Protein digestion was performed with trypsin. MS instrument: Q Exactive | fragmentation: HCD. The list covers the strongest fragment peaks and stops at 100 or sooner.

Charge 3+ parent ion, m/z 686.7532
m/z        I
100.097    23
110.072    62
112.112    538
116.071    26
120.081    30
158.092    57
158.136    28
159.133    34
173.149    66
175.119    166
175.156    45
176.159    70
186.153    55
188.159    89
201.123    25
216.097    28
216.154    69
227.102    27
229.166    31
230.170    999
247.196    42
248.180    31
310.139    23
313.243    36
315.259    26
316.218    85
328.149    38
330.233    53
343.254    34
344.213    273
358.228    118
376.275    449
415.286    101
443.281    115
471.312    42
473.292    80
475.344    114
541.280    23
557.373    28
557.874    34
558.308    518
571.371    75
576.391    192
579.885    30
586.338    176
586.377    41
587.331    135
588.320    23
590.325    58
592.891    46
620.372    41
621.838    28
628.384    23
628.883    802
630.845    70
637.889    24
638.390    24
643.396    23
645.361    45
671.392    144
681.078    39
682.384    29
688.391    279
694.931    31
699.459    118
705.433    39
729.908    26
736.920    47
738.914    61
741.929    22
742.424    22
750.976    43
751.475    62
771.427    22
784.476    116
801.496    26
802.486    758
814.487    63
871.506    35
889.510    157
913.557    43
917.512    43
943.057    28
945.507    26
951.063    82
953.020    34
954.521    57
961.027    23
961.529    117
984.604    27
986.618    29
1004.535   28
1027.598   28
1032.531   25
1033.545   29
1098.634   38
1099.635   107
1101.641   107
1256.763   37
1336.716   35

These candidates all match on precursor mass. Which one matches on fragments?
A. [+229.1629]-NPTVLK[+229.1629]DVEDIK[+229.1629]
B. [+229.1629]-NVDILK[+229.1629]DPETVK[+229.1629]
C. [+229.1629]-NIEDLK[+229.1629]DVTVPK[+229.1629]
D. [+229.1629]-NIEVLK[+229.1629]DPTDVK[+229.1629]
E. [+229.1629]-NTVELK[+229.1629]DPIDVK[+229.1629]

[+229.1629]-NVDILK[+229.1629]DPETVK[+229.1629] (B).

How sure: very strong, 99%
Ion assignments: int(TV) at 201.12, int(PE) at 227.10, cleaved tag at 230.17, int(PET-H2O) at 310.14, a1 at 316.22, int(PET) at 328.15, b1 at 344.21, y1 at 376.28, a2 at 415.29, b2 at 443.28, int(K[+229.1629]D) at 473.29, y2 at 475.34, b3-NH3 at 541.28, b3 at 558.31, b6 2+ at 571.37, y3 at 576.39, int(LK[+229.1629]D) at 586.38, b7-NH3 2+ at 620.37, b7 2+ at 628.88, y7 2+ at 637.89, y7 2+ 13C at 638.39, a4 at 643.40, b4 at 671.39, precursor-NH3 3+ at 681.08, int(DILK[+229.1629]) at 699.46, y4 at 705.43, b9 2+ at 741.93, b9 2+ 13C at 742.42, y9 2+ at 750.98, y9 2+ 13C at 751.48, b5 at 784.48, y5 at 802.49, y6 at 917.51, b7 at 1256.76